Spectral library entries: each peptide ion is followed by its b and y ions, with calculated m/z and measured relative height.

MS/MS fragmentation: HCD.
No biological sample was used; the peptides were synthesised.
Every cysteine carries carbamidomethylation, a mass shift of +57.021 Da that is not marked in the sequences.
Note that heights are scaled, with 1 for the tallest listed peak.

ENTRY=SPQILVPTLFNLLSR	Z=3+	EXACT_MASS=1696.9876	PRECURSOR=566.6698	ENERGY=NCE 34
(175.119, 0.290) y1
(185.092, 0.118) b2
(262.151, 0.319) y2
(313.151, 0.108) b3
(375.235, 0.485) y3
(426.235, 0.400) b4
(488.319, 0.307) y4
(539.319, 0.632) b5
(602.362, 0.901) y5
(638.387, 0.750) b6
(749.430, 1.000) y6
(836.488, 0.089) b8
(862.515, 0.373) y7
(963.562, 0.184) y8
(1060.615, 0.107) y9
//

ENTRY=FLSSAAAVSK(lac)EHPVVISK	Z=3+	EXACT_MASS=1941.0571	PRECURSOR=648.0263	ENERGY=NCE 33
(147.113, 0.244) y1
(234.145, 0.659) y2
(261.160, 0.559) b2
(347.229, 0.311) y3
(348.192, 0.108) b3
(390.242, 0.010) y7 2+
(446.297, 0.179) y4
(506.261, 0.015) b5
(545.366, 0.040) y5
(554.822, 0.060) y9 2+
(598.338, 0.325) y10 2+
(642.419, 0.694) y6
(647.872, 0.158) y11 2+
(683.390, 0.225) y12 2+
(718.909, 0.270) y13 2+
(754.428, 0.102) y14 2+
(779.477, 0.328) y7
(797.944, 0.108) y15 2+
(841.460, 0.192) y16 2+
(898.002, 0.016) y17 2+
(898.483, 0.025) b17 2+
(908.520, 0.252) y8
(1108.636, 0.251) y9
(1195.668, 1.000) y10
(1294.737, 0.406) y11
(1365.774, 0.259) y12
(1436.811, 0.089) y13
(1507.848, 0.026) y14
//

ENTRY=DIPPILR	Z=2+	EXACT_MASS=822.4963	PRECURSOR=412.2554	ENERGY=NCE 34
(175.119, 0.203) y1
(229.118, 0.034) b2
(249.674, 0.250) y4 2+
(288.203, 0.081) y2
(298.200, 0.371) y5 2+
(401.287, 0.097) y3
(498.340, 1.000) y4
(595.393, 0.646) y5
//

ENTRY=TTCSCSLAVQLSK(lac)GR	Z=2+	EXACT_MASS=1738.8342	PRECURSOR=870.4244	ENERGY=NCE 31
(175.119, 1.000) y1
(203.103, 0.046) b2
(232.140, 0.074) y2
(432.257, 0.025) y3
(519.289, 0.165) y4
(632.373, 0.104) y5
(760.431, 0.183) y6
(769.377, 0.023) y13 2+
(819.901, 0.003) y14 2+
(859.500, 0.216) y7
(930.537, 0.306) y8
(1043.621, 0.064) y9
(1130.653, 0.064) y10
(1308.592, 0.006) b12
(1377.715, 0.005) y12
//

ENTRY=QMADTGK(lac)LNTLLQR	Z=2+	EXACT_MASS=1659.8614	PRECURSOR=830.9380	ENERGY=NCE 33
(175.119, 0.319) y1
(260.106, 0.218) b2
(303.178, 0.260) y2
(331.143, 0.198) b3
(416.262, 0.323) y3
(446.170, 0.028) b4
(529.346, 0.199) y4
(604.240, 0.036) b6
(623.311, 0.017) b11 2+
(630.393, 0.265) y5
(744.436, 0.746) y6
(857.520, 1.000) y7
(1057.636, 0.270) y8
(1114.658, 0.829) y9
(1215.706, 0.646) y10
(1330.733, 0.415) y11
(1401.770, 0.696) y12
(1532.810, 0.066) y13
//

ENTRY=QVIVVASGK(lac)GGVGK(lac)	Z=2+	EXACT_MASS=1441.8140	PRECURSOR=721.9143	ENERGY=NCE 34
(228.134, 0.079) b2
(341.218, 0.076) b3
(432.245, 1.000) y4
(440.287, 0.164) b4
(539.355, 0.033) b5
(697.424, 0.033) b7
//

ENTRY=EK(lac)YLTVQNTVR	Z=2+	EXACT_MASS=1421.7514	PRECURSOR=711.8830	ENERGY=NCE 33
(175.119, 0.183) y1
(274.187, 0.036) y2
(330.166, 0.356) b2
(375.235, 0.043) y3
(489.278, 0.106) y4
(493.229, 0.159) b3
(606.313, 0.019) b4
(617.337, 0.303) y5
(707.361, 0.010) b5
(716.405, 0.386) y6
(817.453, 0.898) y7
(930.537, 0.645) y8
(1093.600, 1.000) y9
//

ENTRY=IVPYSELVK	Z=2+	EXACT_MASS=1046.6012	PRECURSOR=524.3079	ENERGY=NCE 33
(147.113, 0.267) y1
(213.160, 0.246) b2
(246.181, 0.107) y2
(310.213, 0.021) b3
(359.265, 0.081) y3
(418.232, 1.000) y7 2+
(473.276, 0.017) b4
(488.308, 0.056) y4
(575.340, 0.432) y5
(689.350, 0.142) b6
(738.403, 0.464) y6
(835.456, 0.902) y7
(901.503, 0.019) b8
//